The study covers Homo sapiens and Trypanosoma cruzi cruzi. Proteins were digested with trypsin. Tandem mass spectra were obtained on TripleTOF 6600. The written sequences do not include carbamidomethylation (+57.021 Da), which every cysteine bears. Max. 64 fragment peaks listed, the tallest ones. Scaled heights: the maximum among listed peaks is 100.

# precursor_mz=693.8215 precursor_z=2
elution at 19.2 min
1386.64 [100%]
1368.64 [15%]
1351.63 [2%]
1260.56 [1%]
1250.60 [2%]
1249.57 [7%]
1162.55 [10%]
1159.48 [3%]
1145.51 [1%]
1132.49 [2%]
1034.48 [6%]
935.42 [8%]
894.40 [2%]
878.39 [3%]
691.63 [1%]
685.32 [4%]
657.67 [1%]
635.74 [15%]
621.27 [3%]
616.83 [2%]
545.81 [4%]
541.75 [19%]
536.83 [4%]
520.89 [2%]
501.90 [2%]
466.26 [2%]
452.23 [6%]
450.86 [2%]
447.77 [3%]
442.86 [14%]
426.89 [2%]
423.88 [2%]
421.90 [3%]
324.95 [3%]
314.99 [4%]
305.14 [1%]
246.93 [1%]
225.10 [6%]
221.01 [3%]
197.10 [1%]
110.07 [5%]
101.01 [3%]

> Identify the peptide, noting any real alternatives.
  HSQVGQEQSSGSR	very strong, 99%

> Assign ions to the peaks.
878.39 is y8, 935.42 is y9 +G, 1034.48 is y10 +V, 1162.55 is y11 +Q, 1249.57 is y12 +S, 225.10 is b2 +HS, 452.23 is b4 +QV, 894.40 is b8, 1145.51 is y11-NH3, 197.10 is a2, 1386.64 is precursor, 110.07 is imm. H

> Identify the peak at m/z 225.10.
m/z 225.10: b2, the first 2 residues (HS), charge 1+.

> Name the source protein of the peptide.
Filaggrin (FLG, P20930, Homo sapiens), residues 1249 to 1261.

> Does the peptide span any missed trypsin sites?
Missed sites: 0.

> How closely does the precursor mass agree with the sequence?
The m/z calculates to 693.8215, so the error is +0.1 ppm.